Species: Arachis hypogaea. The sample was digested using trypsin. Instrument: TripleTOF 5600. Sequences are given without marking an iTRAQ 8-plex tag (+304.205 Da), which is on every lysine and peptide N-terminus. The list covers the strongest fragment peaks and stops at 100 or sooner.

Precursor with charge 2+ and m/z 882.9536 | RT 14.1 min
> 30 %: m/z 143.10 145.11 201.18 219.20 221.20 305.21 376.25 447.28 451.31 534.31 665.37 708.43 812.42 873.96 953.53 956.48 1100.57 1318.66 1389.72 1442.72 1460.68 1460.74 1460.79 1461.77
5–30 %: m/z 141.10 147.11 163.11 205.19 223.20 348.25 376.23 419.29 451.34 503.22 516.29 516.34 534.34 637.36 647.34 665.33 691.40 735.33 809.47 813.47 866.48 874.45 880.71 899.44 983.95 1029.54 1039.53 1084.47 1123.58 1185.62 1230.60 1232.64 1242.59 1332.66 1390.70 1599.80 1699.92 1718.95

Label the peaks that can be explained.
376.25  b1
447.28  b2
953.53  y6
1100.57  y7
534.31  b3
873.96  precursor-18^2+
1389.72  y10
1318.66  y9
708.43  y3
812.42  b5
665.37  b4
956.48  b7
866.48  y5
1039.53  b8-18
691.40  y3-17
809.47  y4
874.45  precursor-17^2+
647.34  b4-18
419.29  a2
348.25  a1

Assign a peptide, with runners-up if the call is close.
AASMFSGTQEK
Probability: 99%

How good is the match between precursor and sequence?
Since the calculated m/z is 882.9741, the error works out to -23.3 ppm.

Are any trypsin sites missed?
Count: 0.

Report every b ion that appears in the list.
b1, b2, b3, b4, b5 and b7.